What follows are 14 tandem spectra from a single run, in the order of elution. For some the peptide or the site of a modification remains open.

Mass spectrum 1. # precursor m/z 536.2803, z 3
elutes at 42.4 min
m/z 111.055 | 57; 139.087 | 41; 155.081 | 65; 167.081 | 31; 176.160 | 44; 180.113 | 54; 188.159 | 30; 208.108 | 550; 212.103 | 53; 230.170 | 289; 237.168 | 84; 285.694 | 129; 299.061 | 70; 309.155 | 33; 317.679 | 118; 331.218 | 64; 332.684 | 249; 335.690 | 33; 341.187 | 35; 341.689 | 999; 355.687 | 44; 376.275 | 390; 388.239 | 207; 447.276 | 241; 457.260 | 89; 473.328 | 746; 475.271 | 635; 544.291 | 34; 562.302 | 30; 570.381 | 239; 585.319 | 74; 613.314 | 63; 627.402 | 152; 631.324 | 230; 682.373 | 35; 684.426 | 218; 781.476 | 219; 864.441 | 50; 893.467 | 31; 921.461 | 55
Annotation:
m/z 155.081: internal-PG
m/z 212.103: internal-PGG
m/z 230.170: tag ion
m/z 237.168: y2^2
m/z 285.694: y3^2
m/z 309.155: internal-PPGG
m/z 331.218: b1
m/z 376.275: y1
m/z 388.239: b2
m/z 447.276: a3
m/z 457.260: b3-H2O
m/z 473.328: y2
m/z 475.271: b3
m/z 544.291: b4-H2O
m/z 562.302: b4
m/z 570.381: y3
m/z 627.402: y4
m/z 631.324: b5-H3PO4
m/z 684.426: y5
m/z 781.476: y6
Candidate peptides: {"[TMT6plex]-TGSSS[Phospho]PPGGPPK[TMT6plex]": "98%"}

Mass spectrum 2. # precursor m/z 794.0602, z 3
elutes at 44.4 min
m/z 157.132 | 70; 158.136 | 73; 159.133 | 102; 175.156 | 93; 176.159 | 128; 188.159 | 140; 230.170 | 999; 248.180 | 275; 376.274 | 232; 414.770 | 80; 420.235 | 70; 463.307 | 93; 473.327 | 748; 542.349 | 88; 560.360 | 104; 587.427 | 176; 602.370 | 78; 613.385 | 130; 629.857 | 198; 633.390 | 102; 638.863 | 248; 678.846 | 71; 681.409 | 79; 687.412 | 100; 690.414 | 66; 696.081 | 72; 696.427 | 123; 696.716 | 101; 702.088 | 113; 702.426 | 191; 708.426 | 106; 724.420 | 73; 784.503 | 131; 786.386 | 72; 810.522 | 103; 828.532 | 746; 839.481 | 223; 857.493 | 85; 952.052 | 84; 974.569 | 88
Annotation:
m/z 230.170: tag ion
m/z 376.274: y1
m/z 414.770: b4-H3PO4^2
m/z 473.327: y2
m/z 542.349: y3-H3PO4
m/z 587.427: b1
m/z 613.385: y4-H3PO4
m/z 629.857: b7-H2O^2
m/z 638.863: b7^2
m/z 678.846: y10-H3PO4^2
m/z 828.532: b4-H3PO4
m/z 839.481: y6-H3PO4
Candidate peptides: {"[TMT6plex]-K[TMT6plex]GTT[Phospho]PPRS[Phospho]PEAS[Phospho]PK[TMT6plex]": "85%", "[TMT6plex]-K[TMT6plex]GT[Phospho]TPPRS[Phospho]PEAS[Phospho]PK[TMT6plex]": "10%"}
Too few site-determining ions to place the modification firmly.

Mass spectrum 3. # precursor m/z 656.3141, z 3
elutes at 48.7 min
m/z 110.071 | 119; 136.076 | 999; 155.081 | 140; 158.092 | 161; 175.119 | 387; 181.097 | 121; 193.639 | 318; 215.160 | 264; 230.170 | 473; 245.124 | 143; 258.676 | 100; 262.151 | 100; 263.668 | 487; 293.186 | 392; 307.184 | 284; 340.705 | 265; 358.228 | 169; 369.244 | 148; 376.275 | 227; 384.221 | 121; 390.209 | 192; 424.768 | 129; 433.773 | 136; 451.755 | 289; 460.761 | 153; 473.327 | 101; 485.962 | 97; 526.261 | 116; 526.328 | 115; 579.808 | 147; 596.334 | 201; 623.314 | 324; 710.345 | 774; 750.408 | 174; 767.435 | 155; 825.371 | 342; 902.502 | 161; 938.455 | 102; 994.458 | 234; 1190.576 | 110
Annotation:
m/z 136.076: imm. Y
m/z 155.081: internal-PG
m/z 158.092: y1-NH3
m/z 175.119: y1
m/z 193.639: b1^2
m/z 230.170: tag ion
m/z 245.124: y2-NH3
m/z 262.151: y2
m/z 263.668: b3-H3PO4^2
m/z 307.184: b4-H3PO4^2
m/z 384.221: b6-H3PO4^2
m/z 526.261: y4
m/z 526.328: b3-H3PO4
m/z 579.808: b9-H3PO4^2
m/z 623.314: y5
m/z 710.345: y6
m/z 767.435: b6-H3PO4
m/z 825.371: y7
m/z 938.455: y8
Candidate peptides: {"[TMT6plex]-RAS[Phospho]SPGYIDSPTYSR picked at isotope +1": "90%", "[TMT6plex]-RASS[Phospho]PGYIDSPTYSR picked at isotope +1": "5%"}
Too few site-determining ions to place the modification firmly.

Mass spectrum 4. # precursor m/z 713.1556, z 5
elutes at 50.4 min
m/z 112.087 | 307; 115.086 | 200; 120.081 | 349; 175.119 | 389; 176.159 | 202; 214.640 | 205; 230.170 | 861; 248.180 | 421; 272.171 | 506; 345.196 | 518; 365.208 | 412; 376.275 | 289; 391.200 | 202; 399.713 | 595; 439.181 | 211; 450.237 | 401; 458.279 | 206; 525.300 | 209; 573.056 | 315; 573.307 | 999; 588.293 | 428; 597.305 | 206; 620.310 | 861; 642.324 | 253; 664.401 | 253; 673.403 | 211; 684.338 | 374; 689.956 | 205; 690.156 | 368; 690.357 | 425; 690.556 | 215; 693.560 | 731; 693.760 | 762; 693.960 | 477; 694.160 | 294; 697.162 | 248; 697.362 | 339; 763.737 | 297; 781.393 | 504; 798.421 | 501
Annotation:
m/z 112.087: imm. R-NH3
m/z 120.081: imm. F
m/z 175.119: y1
m/z 214.640: y3^2
m/z 230.170: tag ion
m/z 272.171: y2
m/z 345.196: b1
m/z 365.208: b4^2
m/z 391.200: y7-NH3^2
m/z 399.713: y7^2
m/z 439.181: internal-PPED
m/z 450.237: y8^2
m/z 458.279: b2
m/z 573.307: b3
m/z 588.293: y10^2
m/z 597.305: y5-NH3
m/z 620.310: b9-H3PO4^2
m/z 684.338: y6-NH3
m/z 781.393: y7-NH3
m/z 798.421: y7
Candidate peptides: {"[TMT6plex]-DLDRPESQS[Phospho]PK[TMT6plex]RPPEDFETPSGERPR picked at isotope +1": "65%", "[TMT6plex]-DLDRPES[Phospho]QSPK[TMT6plex]RPPEDFETPSGERPR picked at isotope +1": "20%"}
Too few site-determining ions to place the modification firmly.

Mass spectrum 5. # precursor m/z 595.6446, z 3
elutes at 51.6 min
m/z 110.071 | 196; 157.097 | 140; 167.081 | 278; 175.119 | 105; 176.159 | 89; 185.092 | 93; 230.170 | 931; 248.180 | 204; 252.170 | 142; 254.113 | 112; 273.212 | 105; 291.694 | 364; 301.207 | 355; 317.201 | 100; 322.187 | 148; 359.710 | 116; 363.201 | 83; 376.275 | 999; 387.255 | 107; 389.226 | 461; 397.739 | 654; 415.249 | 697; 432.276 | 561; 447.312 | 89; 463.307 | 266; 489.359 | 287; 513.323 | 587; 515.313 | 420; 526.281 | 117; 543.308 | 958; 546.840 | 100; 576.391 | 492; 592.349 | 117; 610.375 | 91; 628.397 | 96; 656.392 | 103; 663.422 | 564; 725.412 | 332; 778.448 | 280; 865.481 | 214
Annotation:
m/z 157.097: internal-PS-CO
m/z 167.081: internal-PS-H2O
m/z 185.092: internal-PS
m/z 230.170: tag ion
m/z 273.212: a1
m/z 301.207: b1
m/z 376.275: y1
m/z 387.255: a2
m/z 415.249: b2
m/z 489.359: y2
m/z 515.313: a3
m/z 526.281: b3-NH3
m/z 543.308: b3
m/z 576.391: y3
m/z 628.397: a4
m/z 656.392: b4
m/z 663.422: y4
m/z 725.412: b5-H3PO4
Candidate peptides: {"[TMT6plex]-ANQIS[Phospho]PSNSSLK[TMT6plex] picked at isotope +1": "50%", "[TMT6plex]-ANQISPS[Phospho]N[Deamidated]SSLK[TMT6plex]": "40%"}

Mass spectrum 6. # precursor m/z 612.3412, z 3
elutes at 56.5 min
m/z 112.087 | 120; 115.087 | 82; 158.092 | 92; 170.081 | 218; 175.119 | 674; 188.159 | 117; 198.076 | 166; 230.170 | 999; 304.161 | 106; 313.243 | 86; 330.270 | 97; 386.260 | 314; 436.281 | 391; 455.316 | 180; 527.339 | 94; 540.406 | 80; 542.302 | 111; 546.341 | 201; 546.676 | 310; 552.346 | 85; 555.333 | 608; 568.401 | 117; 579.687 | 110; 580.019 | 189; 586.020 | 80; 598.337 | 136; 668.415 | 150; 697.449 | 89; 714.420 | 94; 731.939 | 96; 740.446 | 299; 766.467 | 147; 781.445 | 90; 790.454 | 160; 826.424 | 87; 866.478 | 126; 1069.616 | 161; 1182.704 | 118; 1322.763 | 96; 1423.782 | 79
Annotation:
m/z 230.170: tag ion
m/z 555.333: b3-H3PO4
m/z 579.687: prec-H3PO4^3
m/z 580.019: prec-H3PO4^3 isotope
m/z 668.415: b4-H3PO4
m/z 1069.616: y8
m/z 1182.704: y9
Candidate peptides: {"[TMT6plex]-ET[Phospho]ILEGHLGVTK[TMT6plex]": "50%"}

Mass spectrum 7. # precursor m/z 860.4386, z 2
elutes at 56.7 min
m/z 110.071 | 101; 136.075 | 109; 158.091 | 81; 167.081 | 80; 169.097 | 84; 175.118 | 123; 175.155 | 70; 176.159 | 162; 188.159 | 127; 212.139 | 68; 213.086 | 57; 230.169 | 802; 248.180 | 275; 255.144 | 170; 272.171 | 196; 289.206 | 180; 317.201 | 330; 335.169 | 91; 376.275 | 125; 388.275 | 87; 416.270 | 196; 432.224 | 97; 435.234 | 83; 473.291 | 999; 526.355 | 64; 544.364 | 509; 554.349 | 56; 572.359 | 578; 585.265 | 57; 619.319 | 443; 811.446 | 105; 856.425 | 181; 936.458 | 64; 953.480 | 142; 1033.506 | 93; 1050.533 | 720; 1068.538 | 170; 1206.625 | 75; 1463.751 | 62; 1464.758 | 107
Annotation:
m/z 136.075: imm. Y
m/z 158.091: y1-NH3
m/z 169.097: internal-PA
m/z 175.118: y1
m/z 230.169: tag ion
m/z 255.144: y2-NH3
m/z 272.171: y2
m/z 289.206: a1
m/z 317.201: b1
m/z 388.275: a2
m/z 416.270: b2
m/z 435.234: y3
m/z 473.291: b3
m/z 544.364: a4
m/z 554.349: b4-H2O
m/z 572.359: b4
m/z 619.319: y5
m/z 811.446: prec-H3PO4^2
m/z 856.425: y8-H3PO4
m/z 953.480: y9-H3PO4
m/z 1050.533: y10-H3PO4
m/z 1206.625: y12-H3PO4
Candidate peptides: {"[TMT6plex]-SVGVPPPAS[Phospho]PSYPR": "99%"}
Specificity: one end was not made by the enzyme

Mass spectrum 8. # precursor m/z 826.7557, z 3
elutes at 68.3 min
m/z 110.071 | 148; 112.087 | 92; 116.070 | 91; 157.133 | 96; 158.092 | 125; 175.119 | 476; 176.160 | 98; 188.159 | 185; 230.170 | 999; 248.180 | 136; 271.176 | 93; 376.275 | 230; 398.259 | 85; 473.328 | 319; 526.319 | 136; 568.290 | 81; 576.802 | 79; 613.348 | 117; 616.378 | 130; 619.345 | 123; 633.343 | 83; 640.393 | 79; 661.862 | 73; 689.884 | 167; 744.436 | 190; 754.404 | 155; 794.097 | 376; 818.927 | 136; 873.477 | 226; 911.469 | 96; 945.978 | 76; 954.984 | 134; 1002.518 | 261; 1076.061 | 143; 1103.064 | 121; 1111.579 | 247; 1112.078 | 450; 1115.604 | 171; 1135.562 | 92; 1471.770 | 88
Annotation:
m/z 112.087: imm. R-NH3
m/z 158.092: y1-NH3
m/z 175.119: y1
m/z 230.170: tag ion
m/z 271.176: y2-NH3
m/z 398.259: b2
m/z 526.319: b3
m/z 576.802: b9-H3PO4^2
m/z 613.348: b4
m/z 616.378: y6
m/z 633.343: b10-H3PO4^2
m/z 689.884: b11-H3PO4^2
m/z 744.436: y7
m/z 754.404: b12-H3PO4^2
m/z 794.097: prec-H3PO4^3
m/z 818.927: b13-H3PO4^2
m/z 873.477: y8
m/z 911.469: b15-H3PO4^2
m/z 954.984: b16-H3PO4^2
m/z 1002.518: y9
m/z 1115.604: y10
m/z 1471.770: y13
Candidate peptides: {"[TMT6plex]-PAQSAS[Phospho]RENLLEEQGSIALR": "90%", "[TMT6plex]-PAQS[Phospho]ASRENLLEEQGSIALR": "5%"}
Too few site-determining ions to place the modification firmly.
Specificity: one end was not made by the enzyme

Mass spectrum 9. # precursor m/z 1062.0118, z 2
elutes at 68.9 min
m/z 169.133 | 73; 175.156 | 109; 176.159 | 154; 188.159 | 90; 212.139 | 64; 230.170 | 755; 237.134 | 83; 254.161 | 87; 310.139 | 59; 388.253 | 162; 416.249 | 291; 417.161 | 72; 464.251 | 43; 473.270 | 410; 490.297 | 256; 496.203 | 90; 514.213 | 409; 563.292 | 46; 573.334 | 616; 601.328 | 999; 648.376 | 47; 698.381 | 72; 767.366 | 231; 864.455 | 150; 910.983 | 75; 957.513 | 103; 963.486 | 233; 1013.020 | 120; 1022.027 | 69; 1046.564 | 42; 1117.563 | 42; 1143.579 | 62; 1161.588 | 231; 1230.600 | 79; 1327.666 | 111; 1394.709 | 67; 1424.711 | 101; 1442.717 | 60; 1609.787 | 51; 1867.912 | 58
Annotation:
m/z 230.170: tag ion
m/z 254.161: internal-PR
m/z 310.139: internal-PPD
m/z 388.253: a1
m/z 416.249: b1
m/z 417.161: y4
m/z 473.270: b2
m/z 496.203: y5-H2O
m/z 514.213: y5
m/z 563.292: internal-PRPPD
m/z 573.334: a3
m/z 601.328: b3
m/z 698.381: b4
m/z 767.366: y7
m/z 864.455: b6-H3PO4
m/z 910.983: b15-H3PO4^2
m/z 963.486: y9
m/z 1013.020: prec-H3PO4^2
m/z 1143.579: y11-H2O
m/z 1161.588: y11
m/z 1230.600: y12-H3PO4
m/z 1327.666: y13-H3PO4
m/z 1424.711: y14-H3PO4
Candidate peptides: {"[TMT6plex]-WGQPPS[Phospho]PTPVPRPPDAD": "99%"}
Specificity: one end was not made by the enzyme

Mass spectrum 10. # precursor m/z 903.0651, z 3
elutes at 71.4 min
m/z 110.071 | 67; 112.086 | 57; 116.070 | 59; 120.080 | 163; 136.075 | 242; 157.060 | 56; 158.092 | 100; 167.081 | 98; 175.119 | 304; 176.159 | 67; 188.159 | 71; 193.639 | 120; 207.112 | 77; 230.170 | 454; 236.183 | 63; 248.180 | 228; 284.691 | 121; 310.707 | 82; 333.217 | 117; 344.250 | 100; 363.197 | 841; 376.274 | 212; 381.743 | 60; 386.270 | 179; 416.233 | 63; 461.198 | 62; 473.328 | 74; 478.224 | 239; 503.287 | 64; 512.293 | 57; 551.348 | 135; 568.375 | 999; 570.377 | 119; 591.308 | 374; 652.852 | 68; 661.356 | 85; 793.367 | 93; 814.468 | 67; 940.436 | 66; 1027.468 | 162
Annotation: none made
Candidate peptides: no peptide assigned

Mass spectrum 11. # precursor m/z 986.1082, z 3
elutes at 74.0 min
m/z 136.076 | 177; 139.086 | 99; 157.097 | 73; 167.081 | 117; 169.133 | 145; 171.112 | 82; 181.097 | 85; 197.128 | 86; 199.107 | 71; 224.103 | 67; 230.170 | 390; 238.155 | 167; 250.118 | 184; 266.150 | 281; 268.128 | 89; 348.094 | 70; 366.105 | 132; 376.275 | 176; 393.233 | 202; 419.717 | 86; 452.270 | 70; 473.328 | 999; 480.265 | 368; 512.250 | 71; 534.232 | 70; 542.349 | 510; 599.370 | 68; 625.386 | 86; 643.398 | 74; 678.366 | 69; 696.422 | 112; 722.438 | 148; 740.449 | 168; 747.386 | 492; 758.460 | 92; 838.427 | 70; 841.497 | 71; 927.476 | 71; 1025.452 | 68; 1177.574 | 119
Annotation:
m/z 136.076: imm. Y
m/z 169.133: internal-PV-CO
m/z 171.112: internal-PT-CO
m/z 181.097: internal-PT-H2O
m/z 197.128: internal-PV
m/z 199.107: internal-PT
m/z 230.170: tag ion
m/z 348.094: internal-PTS[Phospho]-H2O
m/z 366.105: internal-PTS[Phospho]
m/z 376.275: y1
m/z 393.233: b1
m/z 419.717: y5^2
m/z 452.270: a2
m/z 473.328: y2
m/z 480.265: b2
m/z 542.349: y3-H2O
m/z 643.398: y4-H3PO4
m/z 678.366: b4
m/z 740.449: y5-H3PO4
m/z 747.386: b5-H3PO4
m/z 838.427: y5
m/z 841.497: y6-H3PO4
m/z 1025.452: b7-H3PO4
Candidate peptides: {"[TMT6plex]-YSPTS[Phospho]PT[Phospho]YSPTSPVYTPT[Phospho]SPK[TMT6plex]": "45%", "[TMT6plex]-YSPTS[Phospho]PTY[Phospho]SPTSPVYTPT[Phospho]SPK[TMT6plex]": "25%", "[TMT6plex]-YSPTSPT[Phospho]Y[Phospho]SPTSPVYTPTS[Phospho]PK[TMT6plex]": "25%"}
Too few site-determining ions to place the modification firmly.

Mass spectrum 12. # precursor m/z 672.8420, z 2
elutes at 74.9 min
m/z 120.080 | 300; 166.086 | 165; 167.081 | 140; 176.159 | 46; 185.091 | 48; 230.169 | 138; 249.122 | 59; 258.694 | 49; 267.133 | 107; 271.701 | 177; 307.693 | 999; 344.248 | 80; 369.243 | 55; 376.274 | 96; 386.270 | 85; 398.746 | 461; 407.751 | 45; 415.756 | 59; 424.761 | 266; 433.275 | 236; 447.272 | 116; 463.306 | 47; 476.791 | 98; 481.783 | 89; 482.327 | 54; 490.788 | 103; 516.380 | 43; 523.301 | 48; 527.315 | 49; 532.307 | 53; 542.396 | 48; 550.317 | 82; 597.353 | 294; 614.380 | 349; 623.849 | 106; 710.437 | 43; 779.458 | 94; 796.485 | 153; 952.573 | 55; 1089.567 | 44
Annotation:
m/z 120.080: imm. F
m/z 166.086: y1
m/z 167.081: internal-PS-H2O
m/z 185.091: internal-PS
m/z 230.169: tag ion
m/z 249.122: y2-H2O
m/z 267.133: y2
m/z 386.270: b1
m/z 398.746: b5-H3PO4^2
m/z 447.272: b6-H3PO4^2
m/z 482.327: b2-NH3
m/z 490.788: b7-H3PO4^2
m/z 597.353: b3-NH3
m/z 614.380: b3
m/z 623.849: prec-H3PO4^2
m/z 710.437: b4-NH3
m/z 796.485: b5-H3PO4
Candidate peptides: {"[TMT6plex]-RIDIS[Phospho]PSTF": "99%"}
Specificity: one end was not made by the enzyme

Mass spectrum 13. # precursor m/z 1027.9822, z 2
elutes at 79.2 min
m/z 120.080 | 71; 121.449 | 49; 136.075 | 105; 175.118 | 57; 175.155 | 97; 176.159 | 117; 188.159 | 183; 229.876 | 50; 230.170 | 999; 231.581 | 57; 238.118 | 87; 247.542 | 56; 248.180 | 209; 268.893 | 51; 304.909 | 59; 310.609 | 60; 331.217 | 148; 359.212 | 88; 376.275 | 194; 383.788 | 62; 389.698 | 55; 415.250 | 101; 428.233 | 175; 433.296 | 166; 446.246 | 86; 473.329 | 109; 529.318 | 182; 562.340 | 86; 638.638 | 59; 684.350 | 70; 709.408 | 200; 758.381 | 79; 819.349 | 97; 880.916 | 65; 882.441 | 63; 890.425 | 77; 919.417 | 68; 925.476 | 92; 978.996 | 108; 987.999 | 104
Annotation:
m/z 120.080: imm. F
m/z 230.170: tag ion
m/z 331.217: a1
m/z 359.212: b1
m/z 376.275: y1
m/z 428.233: b2-H2O
m/z 433.296: y2
m/z 446.246: b2
m/z 562.340: y3
m/z 709.408: y4
m/z 819.349: b6-H3PO4
m/z 925.476: y6
Candidate peptides: {"[TMT6plex]-ESC[Carbamidomethyl]GS[Phospho]SVLTDFEGK[TMT6plex] picked at isotope +1": "50%", "[TMT6plex]-ESC[Carbamidomethyl]GSS[Phospho]VLTDFEGK[TMT6plex] picked at isotope +1": "40%", "[TMT6plex]-ES[Phospho]C[Carbamidomethyl]GSSVLTDFEGK[TMT6plex] picked at isotope +1": "5%"}
Too few site-determining ions to place the modification firmly.

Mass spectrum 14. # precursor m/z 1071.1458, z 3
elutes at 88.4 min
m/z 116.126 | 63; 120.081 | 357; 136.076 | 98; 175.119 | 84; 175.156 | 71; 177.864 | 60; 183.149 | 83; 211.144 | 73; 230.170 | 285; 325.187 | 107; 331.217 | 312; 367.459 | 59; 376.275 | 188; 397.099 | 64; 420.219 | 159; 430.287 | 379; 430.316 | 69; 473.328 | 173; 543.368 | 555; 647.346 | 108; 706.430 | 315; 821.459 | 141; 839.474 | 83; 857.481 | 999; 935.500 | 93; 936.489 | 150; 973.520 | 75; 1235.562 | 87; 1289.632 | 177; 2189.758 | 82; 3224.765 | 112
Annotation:
m/z 120.081: imm. F
m/z 136.076: imm. Y
m/z 175.119: y1
m/z 183.149: internal-PL-CO
m/z 211.144: internal-PL
m/z 230.170: tag ion
m/z 325.187: internal-PLN
m/z 331.217: b1
m/z 420.219: y4
m/z 430.287: b2
m/z 543.368: b3
m/z 647.346: y6
m/z 706.430: b4
m/z 821.459: b5
m/z 839.474: y8-H2O
m/z 857.481: y8
m/z 936.489: b6
m/z 1235.562: b9-H3PO4
m/z 1289.632: y12
Candidate peptides: {"[TMT6plex]-TVLYN[Deamidated]DDS[Phospho]DNDNFVSTEDPLNLGTSR": "90%"}

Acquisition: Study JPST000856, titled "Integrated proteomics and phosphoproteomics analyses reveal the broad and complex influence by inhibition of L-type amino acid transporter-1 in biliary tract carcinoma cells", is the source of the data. Sample origin: Homo sapiens. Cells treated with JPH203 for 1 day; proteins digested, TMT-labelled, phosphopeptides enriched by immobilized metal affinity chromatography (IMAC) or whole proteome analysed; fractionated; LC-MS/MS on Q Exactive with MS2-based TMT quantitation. Sample details: strain: KKU-213; material: biliary tract cancer cells; extract: IMAC phosphopeptide enrichment. Protease for the digest: trypsin. Analysis was carried out on Q Exactive.